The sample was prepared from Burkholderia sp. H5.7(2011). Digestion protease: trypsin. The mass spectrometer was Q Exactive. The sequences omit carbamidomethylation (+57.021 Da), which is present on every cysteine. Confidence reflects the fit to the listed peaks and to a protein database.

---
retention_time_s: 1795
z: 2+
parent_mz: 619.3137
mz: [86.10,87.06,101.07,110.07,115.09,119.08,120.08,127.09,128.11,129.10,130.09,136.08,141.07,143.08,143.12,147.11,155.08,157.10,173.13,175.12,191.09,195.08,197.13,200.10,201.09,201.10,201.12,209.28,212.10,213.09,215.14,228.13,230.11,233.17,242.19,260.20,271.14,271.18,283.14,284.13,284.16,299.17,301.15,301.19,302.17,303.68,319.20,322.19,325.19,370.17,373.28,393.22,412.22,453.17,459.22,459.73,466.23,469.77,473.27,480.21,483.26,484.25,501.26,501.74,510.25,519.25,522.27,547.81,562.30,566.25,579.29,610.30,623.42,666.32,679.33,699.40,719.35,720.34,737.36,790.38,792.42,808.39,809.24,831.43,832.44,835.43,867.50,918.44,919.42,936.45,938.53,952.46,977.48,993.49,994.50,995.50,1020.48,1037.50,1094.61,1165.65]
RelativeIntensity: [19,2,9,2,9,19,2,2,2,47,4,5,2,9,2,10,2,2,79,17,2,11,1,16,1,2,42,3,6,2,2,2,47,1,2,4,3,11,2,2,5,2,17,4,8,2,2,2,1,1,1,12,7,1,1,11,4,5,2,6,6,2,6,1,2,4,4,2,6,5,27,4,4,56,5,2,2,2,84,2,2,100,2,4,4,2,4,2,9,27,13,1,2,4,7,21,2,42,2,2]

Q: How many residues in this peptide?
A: The peptide has 12 residues.

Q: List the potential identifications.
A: SITQAASGEAFR
Conf.: 99%
Close rivals: -

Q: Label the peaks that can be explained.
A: {"imm L/I": 86.10, "imm Q": 101.07, "internal AA-28": 115.09, "imm F": 120.08, "internal AA": 143.08, "a2": 173.13, "y1": 175.12, "internal IT-18": 197.13, "internal QA": 200.10, "internal EA": 201.09, "b2": 201.12, "internal TQ-18": 212.10, "internal IT": 215.14, "internal TQ": 230.11, "internal TQA-18": 283.14, "b3-18": 284.16, "internal TQA": 301.15, "b3": 302.17, "y2": 322.19, "y3": 393.22, "b4-18": 412.22, "y9-18^2": 459.73, "a5": 473.27, "b5-18": 483.26, "b5": 501.26, "y10-18^2": 510.25, "y10^2": 519.25, "y4": 522.27, "y5": 579.29, "p-18^2": 610.30, "y6": 666.32, "y7": 737.36, "y8-18": 790.38, "y8": 808.39, "y9-18": 918.44, "y9-17": 919.42, "y9": 936.45, "y10-17": 1020.48, "y10": 1037.50}

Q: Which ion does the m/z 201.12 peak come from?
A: m/z 201.12: b2, the first 2 residues (SI), charge 1+.

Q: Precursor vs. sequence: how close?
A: The calculated m/z is 619.3122, so the error is +2.4 ppm.

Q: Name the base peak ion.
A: m/z 808.39 corresponds to y8, i.e. the last 8 residues (AASGEAFR), charge 1+.